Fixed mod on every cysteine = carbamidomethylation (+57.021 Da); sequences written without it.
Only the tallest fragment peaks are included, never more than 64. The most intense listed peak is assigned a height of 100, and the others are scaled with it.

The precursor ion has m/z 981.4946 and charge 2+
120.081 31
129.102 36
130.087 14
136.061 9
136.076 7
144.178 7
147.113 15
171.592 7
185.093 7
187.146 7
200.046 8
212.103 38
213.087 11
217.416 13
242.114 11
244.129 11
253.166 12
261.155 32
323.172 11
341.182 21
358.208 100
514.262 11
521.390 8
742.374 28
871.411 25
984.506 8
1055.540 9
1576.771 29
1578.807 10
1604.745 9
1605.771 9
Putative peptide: IREDLDELASVESFPNK
P(correct): 99%
Calculated monoisotopic mass: 1960.9742 Da
Explained intensity: 71%
Bonds covered: 8 of 16
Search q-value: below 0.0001
Species: Proteus mirabilis
Measured neutral mass: 1960.975 Da
Labelled peaks:
  147.11 y1
  261.16 y2
  358.21 y3
  514.26 b4
  742.37 b6
  871.41 b7
  984.51 b8
  1055.54 b9
  129.10 y1-H2O
  130.09 y1-NH3
  244.13 y2-NH3
  341.18 y3-NH3
  253.17 b2-NH3
  212.10 int. PN
  120.08 immonium F

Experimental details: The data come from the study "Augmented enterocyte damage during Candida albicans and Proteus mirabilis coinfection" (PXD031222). Species listed for the study: Candida albicans and Proteus mirabilis HI4320. Experimental condition: strain: HI4320; medium: KBM cell culture medium; treatment: none (unconditioned medium); time: 5 h. Digestion of the proteins employed trypsin. Data acquired on Q Exactive HF.